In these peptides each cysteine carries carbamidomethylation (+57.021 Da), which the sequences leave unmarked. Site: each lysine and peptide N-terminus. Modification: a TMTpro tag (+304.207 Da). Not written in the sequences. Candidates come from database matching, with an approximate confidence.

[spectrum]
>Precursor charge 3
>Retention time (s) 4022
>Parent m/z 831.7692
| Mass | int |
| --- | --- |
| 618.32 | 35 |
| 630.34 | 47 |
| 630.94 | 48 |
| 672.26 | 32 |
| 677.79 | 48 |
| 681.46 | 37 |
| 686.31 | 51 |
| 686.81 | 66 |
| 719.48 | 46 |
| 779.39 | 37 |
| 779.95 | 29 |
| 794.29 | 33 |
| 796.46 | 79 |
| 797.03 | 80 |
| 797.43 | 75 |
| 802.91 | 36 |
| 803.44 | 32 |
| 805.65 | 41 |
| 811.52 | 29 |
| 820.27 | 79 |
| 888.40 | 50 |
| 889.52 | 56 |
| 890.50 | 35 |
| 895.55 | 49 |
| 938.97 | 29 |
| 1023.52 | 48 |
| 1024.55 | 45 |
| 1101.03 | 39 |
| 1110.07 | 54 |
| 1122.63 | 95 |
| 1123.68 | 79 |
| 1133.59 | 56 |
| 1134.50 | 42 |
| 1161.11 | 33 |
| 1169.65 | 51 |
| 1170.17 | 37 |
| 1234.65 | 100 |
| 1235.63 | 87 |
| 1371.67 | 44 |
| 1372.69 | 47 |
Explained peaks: y6 = 618.32 | y7 +T = 719.48 | y9 +GL = 889.52 | y11 +DE = 1133.59 | y12 +T = 1234.65 | y13 +H = 1371.67 | y13^2+ = 686.81 | b4 = 796.46 | b5 +V = 895.55 | b6 +Q = 1023.52 | b7 +V = 1122.63 | b8^2+ +H = 630.34 | b11^2+ +TDE = 802.91 | b14^2+ +GLT = 938.97 | y9 M+1 = 890.50 | b7 M+1 = 1123.68 | y11 M+1 = 1134.50 | y12 M+1 = 1235.63 | y13 M+1 = 1372.69
Hits:
1) NLTYVQVHTDEGLTGVGETR (90%)
PTMs: only the fixed ones; Share of listed intensity explained: 53%; Cleavages seen: 9 of 19; Protein: Gluconate dehydratase (KY5_6807c, A0A291QK64); Taxon: Streptomyces formicae; Neutral mass: 2492.286 Da

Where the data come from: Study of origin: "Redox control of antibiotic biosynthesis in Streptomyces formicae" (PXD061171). Sample species: Streptomyces formicae. Sample conditions: material: whole-cell biomass; medium: SFM agar; time: 5 days growth. Digestion of the proteins employed trypsin. The spectra come from Orbitrap Eclipse, and fragmentation was by CID. Fragments were measured at unit resolution, so match them within 0.5 m/z.